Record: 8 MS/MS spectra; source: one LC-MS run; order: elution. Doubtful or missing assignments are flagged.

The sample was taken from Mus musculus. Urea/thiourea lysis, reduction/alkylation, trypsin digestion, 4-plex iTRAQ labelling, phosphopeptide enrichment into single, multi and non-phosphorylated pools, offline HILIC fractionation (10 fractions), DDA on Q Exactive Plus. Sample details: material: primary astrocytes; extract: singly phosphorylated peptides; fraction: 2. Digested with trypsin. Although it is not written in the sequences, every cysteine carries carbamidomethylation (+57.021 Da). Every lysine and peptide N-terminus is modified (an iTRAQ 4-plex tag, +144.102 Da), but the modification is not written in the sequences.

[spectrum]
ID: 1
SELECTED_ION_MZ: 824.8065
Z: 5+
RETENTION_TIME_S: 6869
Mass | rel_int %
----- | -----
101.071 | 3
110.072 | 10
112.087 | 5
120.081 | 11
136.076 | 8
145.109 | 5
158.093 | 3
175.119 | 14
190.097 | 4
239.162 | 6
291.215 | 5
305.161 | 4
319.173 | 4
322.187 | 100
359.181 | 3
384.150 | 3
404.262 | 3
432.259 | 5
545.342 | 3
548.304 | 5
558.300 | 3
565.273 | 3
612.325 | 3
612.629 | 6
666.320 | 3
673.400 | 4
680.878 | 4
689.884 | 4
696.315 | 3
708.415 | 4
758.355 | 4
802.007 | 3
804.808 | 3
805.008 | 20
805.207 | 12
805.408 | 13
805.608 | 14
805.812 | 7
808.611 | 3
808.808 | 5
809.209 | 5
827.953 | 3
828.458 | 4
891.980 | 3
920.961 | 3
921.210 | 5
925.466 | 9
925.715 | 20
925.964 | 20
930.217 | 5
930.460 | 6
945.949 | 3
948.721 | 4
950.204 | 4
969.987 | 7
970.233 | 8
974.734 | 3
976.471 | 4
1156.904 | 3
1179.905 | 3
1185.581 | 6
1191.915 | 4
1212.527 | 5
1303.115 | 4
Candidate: SSILQHERPVSIYQS[Phospho]SIDRSLERPSSSASMAGDFR at M+2
Match probability: 0.25
Other possibilities: SSILQHERPVSIYQSS[Phospho]IDRSLERPSSSASMAGDFR at M+2 [0.25]; SSILQHERPVSIYQSSIDRS[Phospho]LERPSSSASMAGDFR at M+2 [0.25]; none of these [0.25]
Positional isomers that this scan does not fully resolve.
Peak assignments (top candidate): {"y1 +R": 175.119, "y2 +F": 322.187, "y5 +AGD": 565.273, "y6 +M": 696.315, "y12": 1212.527, "b2 +SS": 319.173, "b3 +I": 432.259, "b4 +L": 545.342, "b5 +Q": 673.400, "b8²⁺ +HER": 548.304, "b11²⁺ +PVS": 689.884, "b13²⁺ +IY": 827.953, "b14²⁺ +Q": 891.980, "y1-NH3": 158.093, "y2-NH3": 305.161, "b11-H2O²⁺": 680.878, "a3": 404.262, "parent-H3PO4⁵⁺": 804.808, "immonium Q": 101.071, "immonium H": 110.072, "immonium R-NH3": 112.087, "immonium F": 120.081, "immonium Y": 136.076, "whole tag": 145.109, "parent-H3PO4⁵⁺ 13C": 805.008, "parent-H3PO4⁵⁺ 13C2": 805.207, "parent-H3PO4⁵⁺ 13C3": 805.408, "b13²⁺ 13C": 828.458}

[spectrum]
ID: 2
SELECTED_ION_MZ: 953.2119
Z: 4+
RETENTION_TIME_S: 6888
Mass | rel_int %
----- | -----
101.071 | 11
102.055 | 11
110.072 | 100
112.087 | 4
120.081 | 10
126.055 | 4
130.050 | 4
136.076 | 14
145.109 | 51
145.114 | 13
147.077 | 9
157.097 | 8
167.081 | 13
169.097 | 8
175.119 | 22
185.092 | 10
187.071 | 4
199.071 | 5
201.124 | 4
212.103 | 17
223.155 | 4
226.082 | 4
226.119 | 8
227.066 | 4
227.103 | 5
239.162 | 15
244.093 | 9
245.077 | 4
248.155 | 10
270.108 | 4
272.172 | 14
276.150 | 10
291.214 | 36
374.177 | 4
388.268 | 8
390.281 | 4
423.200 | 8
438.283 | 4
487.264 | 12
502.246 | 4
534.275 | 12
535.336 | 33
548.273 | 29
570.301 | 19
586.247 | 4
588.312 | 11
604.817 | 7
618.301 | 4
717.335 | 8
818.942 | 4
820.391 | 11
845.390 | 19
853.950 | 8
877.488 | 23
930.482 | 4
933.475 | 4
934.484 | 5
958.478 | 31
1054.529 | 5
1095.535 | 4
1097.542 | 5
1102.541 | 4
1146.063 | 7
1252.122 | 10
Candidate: MPETNQLHLPNPSSQADS[Phospho]PSSEKSPGSTPFK at M+2
Match probability: 0.55
Other possibilities: MPETNQLHLPNPSS[Phospho]QADSPSSEKSPGSTPFK at M+2 [0.15]; MPETNQLHLPNPS[Phospho]SQADSPSSEKSPGSTPFK at M+2 [0.10]; none of these [0.20]
Positional isomers that this scan does not fully resolve.
Peak assignments (top candidate): {"y1 +K": 291.214, "y2 +F": 438.283, "y3 +P": 535.336, "y7": 877.488, "y13²⁺": 818.942, "b1 +M": 276.150, "b3 +PE": 502.246, "b5 +TN": 717.335, "b6 +Q": 845.390, "b7 +L": 958.478, "b8 +H": 1095.535, "b8²⁺": 548.273, "b9²⁺ +L": 604.817, "y19-H3PO4²⁺": 1097.542, "y20-H3PO4²⁺": 1146.063, "a1": 248.155, "a7": 930.482, "int. PS-CO": 157.097, "int. PS-H2O": 167.081, "int. PS": 185.092, "int. AD": 187.071, "int. PN": 212.103, "int. PE": 227.103, "int. PSSQAD": 586.247, "immonium Q": 101.071, "immonium E": 102.055, "immonium H": 110.072, "immonium F": 120.081, "whole tag": 145.109}

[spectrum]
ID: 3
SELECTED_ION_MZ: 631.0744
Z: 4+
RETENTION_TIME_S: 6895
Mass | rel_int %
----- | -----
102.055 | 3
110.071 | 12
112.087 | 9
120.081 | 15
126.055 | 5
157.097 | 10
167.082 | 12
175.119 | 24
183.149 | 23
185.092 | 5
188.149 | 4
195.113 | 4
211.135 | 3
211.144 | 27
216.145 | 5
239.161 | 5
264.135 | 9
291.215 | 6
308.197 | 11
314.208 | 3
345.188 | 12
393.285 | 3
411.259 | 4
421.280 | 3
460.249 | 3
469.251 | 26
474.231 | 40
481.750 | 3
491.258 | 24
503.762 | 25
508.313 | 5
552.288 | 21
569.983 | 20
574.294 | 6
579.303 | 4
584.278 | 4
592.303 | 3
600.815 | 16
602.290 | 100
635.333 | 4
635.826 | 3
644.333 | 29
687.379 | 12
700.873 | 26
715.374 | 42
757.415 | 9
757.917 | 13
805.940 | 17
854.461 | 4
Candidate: AEEQLPPLLSPPS[Phospho]PSTPHSRR at M+1
Match probability: 0.80
Other possibilities: AEEQLPPLLSPPSPST[Phospho]PHSRR at M+1 [0.10]; AEEQLPPLLSPPSPS[Phospho]TPHSRR at M+1 [0.05]
Positional isomers that this scan does not fully resolve.
Peak assignments (top candidate): {"y1 +R": 175.119, "y8²⁺": 469.251, "b1 +A": 216.145, "b2 +E": 345.188, "b3 +E": 474.231, "b4 +Q": 602.290, "b5 +L": 715.374, "y5-NH3": 635.333, "y8-H2O²⁺": 460.249, "y9-H3PO4²⁺": 503.762, "y10-H3PO4²⁺": 552.288, "y11-H3PO4²⁺": 600.815, "y12-H3PO4²⁺": 644.333, "y13-H3PO4²⁺": 700.873, "y14-H3PO4²⁺": 757.415, "y15-H3PO4²⁺": 805.940, "y16-H3PO4²⁺": 854.461, "b4-H2O": 584.278, "a1": 188.149, "a4": 574.294, "a5": 687.379, "int. SP-CO": 157.097, "int. SP-H2O": 167.082, "int. LP-CO": 183.149, "int. SP": 185.092, "int. PP": 195.113, "int. LP": 211.144, "int. LPP": 308.197, "int. LLS": 314.208, "int. PLLS": 411.259, "int. LPPL": 421.280, "int. PPLLS": 508.313, "immonium E": 102.055, "immonium H": 110.071, "immonium R-NH3": 112.087, "y14-H3PO4²⁺ 13C": 757.917}

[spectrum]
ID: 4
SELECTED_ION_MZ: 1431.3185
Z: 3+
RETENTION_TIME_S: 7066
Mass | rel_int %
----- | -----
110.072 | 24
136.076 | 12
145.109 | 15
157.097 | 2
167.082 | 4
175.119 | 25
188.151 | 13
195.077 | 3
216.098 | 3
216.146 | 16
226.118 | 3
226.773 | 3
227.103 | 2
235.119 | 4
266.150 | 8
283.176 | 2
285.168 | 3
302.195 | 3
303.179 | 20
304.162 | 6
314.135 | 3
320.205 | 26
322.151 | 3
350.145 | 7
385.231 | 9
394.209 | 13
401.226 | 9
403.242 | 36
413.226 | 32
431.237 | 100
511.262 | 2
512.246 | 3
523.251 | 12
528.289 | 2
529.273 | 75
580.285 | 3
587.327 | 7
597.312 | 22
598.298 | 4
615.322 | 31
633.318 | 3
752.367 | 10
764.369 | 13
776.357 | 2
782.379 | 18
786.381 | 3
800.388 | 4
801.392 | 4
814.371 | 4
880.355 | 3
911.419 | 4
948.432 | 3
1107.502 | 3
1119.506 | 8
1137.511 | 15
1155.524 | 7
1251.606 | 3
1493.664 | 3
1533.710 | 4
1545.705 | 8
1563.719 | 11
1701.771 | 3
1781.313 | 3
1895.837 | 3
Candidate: ASQPSPPAQEAGYSTLAQSYTPDHPSELPEEPSS[Phospho]PQER at M+2
Match probability: 0.85
Other possibilities: none of these [0.15]
Modifications: phosphorylation on S34
Molecular formula: C178[13C]3H274N48[15N]O70P
Bond coverage: 9 of 37
From protein: Microtubule-associated protein 2 (Map2, P20357)
Peak assignments: {"y1 +R": 175.119, "y2 +E": 304.162, "y4 +PQ": 529.273, "y7 +PSS[Phospho]": 880.355, "b1 +A": 216.146, "b2 +S": 303.179, "b3 +Q": 431.237, "b4 +P": 528.289, "b5 +S": 615.322, "y4-NH3": 512.246, "y7-H3PO4": 782.379, "y8-H3PO4": 911.419, "y10-H3PO4": 1137.511, "y14-H3PO4": 1563.719, "b2-H2O": 285.168, "b3-H2O": 413.226, "b4-NH3": 511.262, "b5-H2O": 597.312, "b5-NH3": 598.298, "a1": 188.151, "a3": 403.242, "a5": 587.327, "int. SQ": 216.098, "int. QP": 226.118, "int. PE": 227.103, "int. HP": 235.119, "int. PPA": 266.150, "int. TPD": 314.135, "int. HPS": 322.151, "int. PDH": 350.145, "int. PPAQ": 394.209, "int. PPAQE": 523.251, "immonium H": 110.072, "immonium Y": 136.076, "whole tag": 145.109}

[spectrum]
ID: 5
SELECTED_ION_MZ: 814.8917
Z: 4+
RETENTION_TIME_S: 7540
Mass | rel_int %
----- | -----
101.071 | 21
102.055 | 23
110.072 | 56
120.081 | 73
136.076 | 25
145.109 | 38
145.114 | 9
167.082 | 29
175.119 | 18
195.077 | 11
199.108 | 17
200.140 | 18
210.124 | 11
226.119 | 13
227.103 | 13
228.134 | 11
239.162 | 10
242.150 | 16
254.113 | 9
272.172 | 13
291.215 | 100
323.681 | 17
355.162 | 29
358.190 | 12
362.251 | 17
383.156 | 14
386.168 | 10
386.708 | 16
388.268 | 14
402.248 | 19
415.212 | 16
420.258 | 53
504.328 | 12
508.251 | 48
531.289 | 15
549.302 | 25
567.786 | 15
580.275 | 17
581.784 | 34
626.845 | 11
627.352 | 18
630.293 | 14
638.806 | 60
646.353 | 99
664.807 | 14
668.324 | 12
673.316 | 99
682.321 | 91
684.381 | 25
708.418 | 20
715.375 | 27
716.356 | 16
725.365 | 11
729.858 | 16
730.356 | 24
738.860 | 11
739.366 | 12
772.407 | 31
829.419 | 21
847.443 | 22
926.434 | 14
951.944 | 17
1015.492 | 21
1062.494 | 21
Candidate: VRQEDENFNSLLQN[Deamidated]GVNLNNS[Phospho]PEEK
Match probability: 0.45
Other possibilities: VRQEDENFNSLLQNGVNLNNS[Phospho]PEEK at M+1 [0.20]; VRQEDENFNSLLQNGVNLN[Deamidated]NS[Phospho]PEEK [0.10]; VRQEDENFNSLLQNGVN[Deamidated]LNNS[Phospho]PEEK [0.10]; none of these [0.15]
The 1 Da shift has two readings: isotope or deamidation.
From protein: Erbin (Erbin, Q80TH2)
Peak assignments (top candidate): {"y1 +K": 291.215, "y2 +E": 420.258, "y3 +E": 549.302, "y4 +P": 646.353, "y4²⁺": 323.681, "b5": 772.407, "b5²⁺": 386.708, "b7 +EN": 1015.492, "b7²⁺": 508.251, "b8²⁺ +F": 581.784, "b9²⁺ +N": 638.806, "b10²⁺ +S": 682.321, "b11²⁺ +L": 738.860, "y2-H2O": 402.248, "y3-H2O": 531.289, "y5-H3PO4": 715.375, "y5-H3PO4²⁺": 358.190, "y6-H3PO4": 829.419, "y6-H3PO4²⁺": 415.212, "b9-NH3²⁺": 630.293, "b10-H2O²⁺": 673.316, "b11-H2O²⁺": 729.858, "b11-NH3²⁺": 730.356, "int. PE-CO": 199.108, "int. NL-CO": 200.140, "int. PE": 227.103, "int. NL": 228.134, "int. LQ": 242.150, "int. N[Deamidated]GVN": 386.168, "immonium Q": 101.071, "immonium E": 102.055, "immonium F": 120.081, "whole tag": 145.109, "b11²⁺ 13C": 739.366}

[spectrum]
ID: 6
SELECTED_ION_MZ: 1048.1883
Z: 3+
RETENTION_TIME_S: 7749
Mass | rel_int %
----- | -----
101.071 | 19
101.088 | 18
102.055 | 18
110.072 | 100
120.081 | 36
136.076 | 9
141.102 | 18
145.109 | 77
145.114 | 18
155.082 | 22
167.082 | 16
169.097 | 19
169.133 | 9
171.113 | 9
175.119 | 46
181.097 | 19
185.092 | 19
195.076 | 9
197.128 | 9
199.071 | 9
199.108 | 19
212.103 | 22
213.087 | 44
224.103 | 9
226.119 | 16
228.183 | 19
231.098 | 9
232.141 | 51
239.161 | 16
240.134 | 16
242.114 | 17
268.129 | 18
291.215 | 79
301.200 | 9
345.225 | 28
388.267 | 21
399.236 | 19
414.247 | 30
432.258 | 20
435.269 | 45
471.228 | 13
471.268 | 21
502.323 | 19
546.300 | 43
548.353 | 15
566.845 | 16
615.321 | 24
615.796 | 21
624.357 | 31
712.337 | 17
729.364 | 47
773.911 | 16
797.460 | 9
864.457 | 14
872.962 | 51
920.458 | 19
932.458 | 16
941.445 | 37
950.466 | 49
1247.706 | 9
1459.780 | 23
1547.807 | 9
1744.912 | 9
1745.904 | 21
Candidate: SLSNS[Phospho]NPDISGTPTSPDDEVRSIIGSK at M+1
Match probability: 0.98
Modifications: phosphorylation on S5
Molecular formula: C122[13C]6H214N35[15N]2O52P
Bond coverage: 13 of 26
From protein: Dedicator of cytokinesis protein 7 (Dock7, Q8R1A4)
Peak assignments: {"y1 +K": 291.215, "y3 +GS": 435.269, "y4 +I": 548.353, "y8²⁺": 502.323, "y9²⁺ +E": 566.845, "y10 +D": 1247.706, "y10²⁺": 624.357, "y12 +PD": 1459.780, "y13²⁺ +S": 773.911, "y15 +PT": 1744.912, "y15²⁺": 872.962, "b1 +S": 232.141, "b2 +L": 345.225, "b3 +S": 432.258, "b4 +N": 546.300, "y15-NH3²⁺": 864.457, "b3-H2O": 414.247, "b5-H3PO4": 615.321, "b6-H3PO4": 729.364, "b8-H3PO4": 941.445, "immonium E": 102.055, "whole tag": 145.109, "y15 13C": 1745.904}

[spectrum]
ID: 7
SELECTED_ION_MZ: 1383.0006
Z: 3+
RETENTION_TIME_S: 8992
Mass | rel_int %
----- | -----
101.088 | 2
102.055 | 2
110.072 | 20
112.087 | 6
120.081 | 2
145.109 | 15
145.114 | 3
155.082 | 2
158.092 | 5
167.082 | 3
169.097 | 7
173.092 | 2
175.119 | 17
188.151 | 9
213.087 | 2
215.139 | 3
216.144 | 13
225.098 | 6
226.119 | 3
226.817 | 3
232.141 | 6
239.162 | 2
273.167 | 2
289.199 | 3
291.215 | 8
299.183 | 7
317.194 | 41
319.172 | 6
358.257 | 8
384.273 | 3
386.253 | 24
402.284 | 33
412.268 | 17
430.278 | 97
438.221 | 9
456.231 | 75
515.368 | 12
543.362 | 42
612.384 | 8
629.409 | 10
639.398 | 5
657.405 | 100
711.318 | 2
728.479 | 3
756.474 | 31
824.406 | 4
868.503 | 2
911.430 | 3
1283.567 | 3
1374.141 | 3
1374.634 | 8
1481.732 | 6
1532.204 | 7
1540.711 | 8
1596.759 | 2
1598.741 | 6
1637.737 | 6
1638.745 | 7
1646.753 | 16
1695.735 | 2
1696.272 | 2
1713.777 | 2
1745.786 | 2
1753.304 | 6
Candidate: ATLLNVPDLSDSIHSANASERDDISEIQSLAS[Phospho]DHSGR at M+2
Match probability: 0.75
Other possibilities: ATLLNVPDLSDSIHSANASERDDISEIQS[Phospho]LASDHSGR at M+2 [0.10]; none of these [0.15]
Positional isomers that this scan does not fully resolve.
From protein: Tight junction protein 1 (Tjp1, P39447)
Peak assignments (top candidate): {"y1 +R": 175.119, "y2 +G": 232.141, "y3 +S": 319.172, "y4 +H": 456.231, "b1 +A": 216.144, "b2 +T": 317.194, "b3 +L": 430.278, "b4 +L": 543.362, "b5 +N": 657.405, "b6 +V": 756.474, "y1-NH3": 158.092, "y4-H2O": 438.221, "y7-H3PO4": 711.318, "y8-H3PO4": 824.406, "y9-H3PO4": 911.430, "y14-H3PO4": 1481.732, "y15-H3PO4": 1596.759, "b2-H2O": 299.183, "b3-H2O": 412.268, "b5-H2O": 639.398, "a1": 188.151, "a2": 289.199, "a3": 402.284, "a4": 515.368, "a5": 629.409, "a6": 728.479, "int. PD": 213.087, "int. TL": 215.139, "int. HS": 225.098, "immonium E": 102.055, "immonium H": 110.072, "immonium R-NH3": 112.087, "whole tag": 145.109}

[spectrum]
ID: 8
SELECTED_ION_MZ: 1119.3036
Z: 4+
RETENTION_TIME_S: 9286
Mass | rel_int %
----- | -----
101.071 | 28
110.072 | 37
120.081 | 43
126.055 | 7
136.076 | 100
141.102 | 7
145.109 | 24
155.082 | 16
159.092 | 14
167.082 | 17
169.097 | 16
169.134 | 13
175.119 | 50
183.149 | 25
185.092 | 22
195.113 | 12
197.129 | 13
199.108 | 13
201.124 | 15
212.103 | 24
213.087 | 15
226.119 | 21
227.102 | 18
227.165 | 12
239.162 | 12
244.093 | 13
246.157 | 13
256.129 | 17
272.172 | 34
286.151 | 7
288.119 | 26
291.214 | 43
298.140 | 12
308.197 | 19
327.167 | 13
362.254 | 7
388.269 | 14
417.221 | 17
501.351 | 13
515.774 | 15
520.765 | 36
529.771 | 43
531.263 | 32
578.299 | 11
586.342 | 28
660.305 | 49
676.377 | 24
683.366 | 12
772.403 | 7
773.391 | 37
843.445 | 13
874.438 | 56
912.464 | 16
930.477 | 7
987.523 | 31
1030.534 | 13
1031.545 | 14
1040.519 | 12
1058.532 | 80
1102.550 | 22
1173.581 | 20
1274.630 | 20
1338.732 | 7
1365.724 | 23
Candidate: RLGDGEASQPPLPES[Phospho]PPQSQLNGGDALYVTADLTLENNQR at M+2
Match probability: 0.45
Other possibilities: RLGDGEASQPPLPES[Phospho]PPQSQLN[Deamidated]GGDALYVTADLTLENNQR at M+1 [0.25]; RLGDGEASQPPLPESPPQS[Phospho]QLNGGDALYVTADLTLENNQR at M+2 [0.10]; none of these [0.20]
From protein: Pleckstrin homology domain-containing family G member 3 (Plekhg3, Q4VAC9)
Peak assignments (top candidate): {"y1 +R": 175.119, "y3 +NQ": 417.221, "y4 +N": 531.263, "y5 +E": 660.305, "y6 +L": 773.391, "y7 +T": 874.438, "y8 +L": 987.523, "y9 +D": 1102.550, "y10 +A": 1173.581, "y11 +T": 1274.630, "b4": 586.342, "b6 +GE": 772.403, "b7 +A": 843.445, "b8 +S": 930.477, "b9 +Q": 1058.532, "b9²⁺": 529.771, "b10²⁺ +P": 578.299, "b12 +PL": 1365.724, "b12²⁺": 683.366, "y2-NH3": 286.151, "b8-H2O": 912.464, "b9-H2O": 1040.519, "b9-H2O²⁺": 520.765, "a9": 1030.534, "int. PP": 195.113, "int. PE-CO": 199.108, "int. VT": 201.124, "int. QP": 226.119, "int. PE": 227.102, "int. EN": 244.093, "int. EAS": 288.119, "int. PPL": 308.197, "immonium Q": 101.071, "immonium Y": 136.076, "whole tag": 145.109, "a9 13C": 1031.545}